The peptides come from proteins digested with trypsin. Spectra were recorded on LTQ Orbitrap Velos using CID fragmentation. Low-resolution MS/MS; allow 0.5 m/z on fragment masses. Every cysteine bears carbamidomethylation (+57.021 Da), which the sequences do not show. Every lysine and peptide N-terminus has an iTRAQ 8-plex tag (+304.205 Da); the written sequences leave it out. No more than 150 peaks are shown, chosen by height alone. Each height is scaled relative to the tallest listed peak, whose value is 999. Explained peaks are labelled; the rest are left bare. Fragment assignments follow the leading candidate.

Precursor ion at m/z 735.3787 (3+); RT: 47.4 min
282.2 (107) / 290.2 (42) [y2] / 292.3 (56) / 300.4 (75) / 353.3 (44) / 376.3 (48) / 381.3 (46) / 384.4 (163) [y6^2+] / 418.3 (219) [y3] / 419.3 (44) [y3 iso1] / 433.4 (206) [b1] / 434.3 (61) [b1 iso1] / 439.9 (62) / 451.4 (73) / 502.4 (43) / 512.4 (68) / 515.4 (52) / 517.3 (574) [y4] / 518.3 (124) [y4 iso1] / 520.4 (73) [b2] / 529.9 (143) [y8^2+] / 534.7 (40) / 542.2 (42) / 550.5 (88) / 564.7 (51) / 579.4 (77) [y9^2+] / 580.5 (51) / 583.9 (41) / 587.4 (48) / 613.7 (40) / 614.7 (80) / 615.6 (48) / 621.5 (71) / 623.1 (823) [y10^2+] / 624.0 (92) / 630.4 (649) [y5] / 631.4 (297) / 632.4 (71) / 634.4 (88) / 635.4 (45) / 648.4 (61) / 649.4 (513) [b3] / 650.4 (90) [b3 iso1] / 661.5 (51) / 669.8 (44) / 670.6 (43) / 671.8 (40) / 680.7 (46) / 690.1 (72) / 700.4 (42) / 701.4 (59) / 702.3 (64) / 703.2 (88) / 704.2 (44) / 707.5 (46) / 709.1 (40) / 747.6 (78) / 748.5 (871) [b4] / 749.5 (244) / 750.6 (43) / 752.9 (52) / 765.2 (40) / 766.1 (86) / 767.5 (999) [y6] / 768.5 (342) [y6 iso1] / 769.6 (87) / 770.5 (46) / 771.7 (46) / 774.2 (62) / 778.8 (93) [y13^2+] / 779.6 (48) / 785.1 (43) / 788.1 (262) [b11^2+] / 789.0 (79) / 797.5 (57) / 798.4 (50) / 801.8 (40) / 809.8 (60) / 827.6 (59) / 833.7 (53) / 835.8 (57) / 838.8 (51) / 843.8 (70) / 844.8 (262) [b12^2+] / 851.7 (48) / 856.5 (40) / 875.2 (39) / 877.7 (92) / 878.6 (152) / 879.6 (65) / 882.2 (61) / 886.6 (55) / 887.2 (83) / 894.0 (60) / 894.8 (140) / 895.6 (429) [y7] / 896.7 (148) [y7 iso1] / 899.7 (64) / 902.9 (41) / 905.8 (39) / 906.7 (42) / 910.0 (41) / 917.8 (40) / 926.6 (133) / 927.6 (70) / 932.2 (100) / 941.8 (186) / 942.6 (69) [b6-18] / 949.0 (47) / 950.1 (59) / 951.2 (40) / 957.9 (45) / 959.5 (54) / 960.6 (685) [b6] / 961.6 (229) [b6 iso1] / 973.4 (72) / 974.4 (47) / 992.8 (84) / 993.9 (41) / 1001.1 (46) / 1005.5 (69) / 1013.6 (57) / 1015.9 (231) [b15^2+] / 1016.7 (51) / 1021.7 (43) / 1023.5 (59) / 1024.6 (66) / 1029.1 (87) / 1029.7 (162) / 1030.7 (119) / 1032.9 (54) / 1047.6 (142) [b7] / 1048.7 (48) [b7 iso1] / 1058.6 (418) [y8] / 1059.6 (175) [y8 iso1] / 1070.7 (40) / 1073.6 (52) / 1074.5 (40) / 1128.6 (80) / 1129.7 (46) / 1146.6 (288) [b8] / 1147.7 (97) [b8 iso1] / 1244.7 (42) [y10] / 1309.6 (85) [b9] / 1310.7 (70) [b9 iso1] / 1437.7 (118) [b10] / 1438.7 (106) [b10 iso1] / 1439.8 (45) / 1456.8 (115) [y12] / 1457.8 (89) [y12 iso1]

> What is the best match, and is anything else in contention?
  QSEVPDSVYQHLVQDR, probability 99%

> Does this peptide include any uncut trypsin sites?
There are none.

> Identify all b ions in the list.
b1, b2, b3, b4, b6, b7, b8, b9, b10, b11, b12 and b15.

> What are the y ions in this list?
y2, y3, y4, y5, y6, y7, y8, y9, y10, y12 and y13.